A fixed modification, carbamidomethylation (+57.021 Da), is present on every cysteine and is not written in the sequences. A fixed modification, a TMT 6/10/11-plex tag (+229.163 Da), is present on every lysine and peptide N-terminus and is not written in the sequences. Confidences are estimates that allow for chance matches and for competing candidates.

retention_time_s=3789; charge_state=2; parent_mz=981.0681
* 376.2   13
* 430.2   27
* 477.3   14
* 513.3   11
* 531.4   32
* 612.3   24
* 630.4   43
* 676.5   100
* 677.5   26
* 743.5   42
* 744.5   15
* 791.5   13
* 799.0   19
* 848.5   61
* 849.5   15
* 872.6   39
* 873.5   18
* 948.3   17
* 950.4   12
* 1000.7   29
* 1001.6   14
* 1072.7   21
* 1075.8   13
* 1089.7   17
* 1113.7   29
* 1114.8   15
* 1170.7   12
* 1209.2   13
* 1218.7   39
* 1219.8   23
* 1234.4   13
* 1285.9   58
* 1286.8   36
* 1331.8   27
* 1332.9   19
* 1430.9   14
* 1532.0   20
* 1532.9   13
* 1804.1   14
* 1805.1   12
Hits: {"TVTVLEQLGDAQTK": 0.99}
Monoisotopic mass: 1960.1247 Da
Intensity explained: 89%
Cleavages seen: 11 of 13
From protein: CCT-theta (PECAL_6P10660, A0A8J2T2J6)
Position in protein: 363-376
Species: Pelagomonas calceolata
Assigned peaks: 376.2 y1 +K | 477.3 y2 +T | 676.5 y4 +AQ | 791.5 y5 +D | 848.5 y6 +G | 1089.7 y8 +QL | 1218.7 y9 +E | 1331.8 y10 +L | 1430.9 y11 +V | 1532.0 y12 +T | 430.2 b2 +TV | 531.4 b3 +T | 630.4 b4 +V | 743.5 b5 +L | 872.6 b6 +E | 1000.7 b7 +Q | 1113.7 b8 +L | 1170.7 b9 +G | 1285.9 b10 +D | 1072.7 y8-17 | 513.3 b3-18 | 612.3 b4-18 | 677.5 y4 M+1 | 744.5 b5 M+1 | 849.5 y6 M+1 | 873.5 b6 M+1 | 1001.6 b7 M+1 | 1114.8 b8 M+1 | 1219.8 y9 M+1 | 1286.8 b10 M+1 | 1332.9 y10 M+1 | 1532.9 y12 M+1

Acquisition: Sample origin: Pelagomonas calceolata. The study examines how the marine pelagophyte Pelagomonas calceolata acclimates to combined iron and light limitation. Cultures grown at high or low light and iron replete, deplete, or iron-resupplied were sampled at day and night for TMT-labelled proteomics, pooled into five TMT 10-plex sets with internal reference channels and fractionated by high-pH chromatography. Recorded for this sample: strain: CCMP1756; material: cells; medium: Aquil synthetic seawater; mixed conditions: iron replete, deplete and resupply at high and low light, day and night, plus pooled reference; fraction: 10. The peptides come from proteins digested with trypsin. Tandem mass spectra were obtained on LTQ Orbitrap Velos by means of CID fragmentation. Fragments were measured at unit resolution, so match them within 0.5 m/z.